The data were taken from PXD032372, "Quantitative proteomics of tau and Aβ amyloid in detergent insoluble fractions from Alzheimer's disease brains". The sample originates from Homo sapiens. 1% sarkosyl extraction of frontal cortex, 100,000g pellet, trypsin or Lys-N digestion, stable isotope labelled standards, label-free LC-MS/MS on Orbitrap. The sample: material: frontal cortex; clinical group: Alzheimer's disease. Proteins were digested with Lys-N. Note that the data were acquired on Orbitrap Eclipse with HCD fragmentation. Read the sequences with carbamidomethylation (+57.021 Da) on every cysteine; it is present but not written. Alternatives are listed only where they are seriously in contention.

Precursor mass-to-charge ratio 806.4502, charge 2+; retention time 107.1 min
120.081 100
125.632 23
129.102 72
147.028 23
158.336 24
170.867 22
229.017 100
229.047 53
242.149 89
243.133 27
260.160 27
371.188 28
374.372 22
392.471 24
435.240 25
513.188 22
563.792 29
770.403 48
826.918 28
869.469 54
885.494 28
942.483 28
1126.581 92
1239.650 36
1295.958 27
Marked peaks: 1126.581 is b10, 242.149 is y2-18, 869.469 is b8, 770.403 is b7, 1239.650 is b11, 563.792 is b10^2+, 243.133 is y2-17, 260.160 is y2, 435.240 is b8^2+
Putative peptide: KDQVDIAVQELLQL - 90%
PTMs: none
Chemical formula: C71H122N18O24
Calculated mass: 1610.8879 Da
Error: -1.3 ppm
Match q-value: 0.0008
Protein match: Bifunctional glutamate/proline--tRNA ligase (EPRS1, P07814)
Residues: 925-938
Observed mass: 1610.886 Da
Residues the ladder does not order: K1-A7, Q9-E10, Q13-L14